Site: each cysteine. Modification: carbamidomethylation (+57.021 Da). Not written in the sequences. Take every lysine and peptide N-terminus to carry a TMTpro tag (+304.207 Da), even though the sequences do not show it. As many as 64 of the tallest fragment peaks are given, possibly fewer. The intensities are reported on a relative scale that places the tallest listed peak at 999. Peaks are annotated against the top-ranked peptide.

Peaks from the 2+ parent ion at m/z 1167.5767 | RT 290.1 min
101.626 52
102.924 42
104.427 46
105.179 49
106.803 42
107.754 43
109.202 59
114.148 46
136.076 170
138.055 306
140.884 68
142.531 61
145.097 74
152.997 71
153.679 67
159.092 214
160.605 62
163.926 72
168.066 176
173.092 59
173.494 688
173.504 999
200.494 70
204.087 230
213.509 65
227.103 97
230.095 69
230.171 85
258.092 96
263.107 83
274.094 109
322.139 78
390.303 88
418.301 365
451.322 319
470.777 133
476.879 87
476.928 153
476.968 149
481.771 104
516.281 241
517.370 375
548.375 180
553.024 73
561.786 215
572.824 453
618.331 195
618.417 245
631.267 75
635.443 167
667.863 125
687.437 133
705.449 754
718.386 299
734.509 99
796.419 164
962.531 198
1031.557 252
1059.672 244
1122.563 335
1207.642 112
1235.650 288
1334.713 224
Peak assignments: b1 (418.301); b2 (517.370); b3 (618.417); b4 (705.449); b6 (962.531); b7 (1122.563); b8 (1235.650); b9 (1334.713); b4-H2O (687.437); a1 (390.303); TYG internal (322.139); imm(Y) (136.076); imm(W) (159.092)
Peptide call: LVTSPCCIVTSTYGWTAN
Est. probability: 90%
Modified residues: only the fixed ones
Error: +1.4 ppm
Source protein: Heat shock protein HSP 90-alpha (Hsp90aa1, P07901)
Cleavage: one end was not made by the enzyme

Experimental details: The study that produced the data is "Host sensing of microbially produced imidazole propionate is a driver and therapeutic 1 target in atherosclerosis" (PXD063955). The sample comes from Mus musculus. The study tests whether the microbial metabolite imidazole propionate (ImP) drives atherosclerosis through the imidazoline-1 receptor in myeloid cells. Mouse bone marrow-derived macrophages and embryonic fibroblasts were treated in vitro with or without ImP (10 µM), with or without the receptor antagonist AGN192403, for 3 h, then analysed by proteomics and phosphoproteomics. The digesting enzyme was trypsin. Precursors were fragmented using HCD; instrument: Orbitrap Fusion.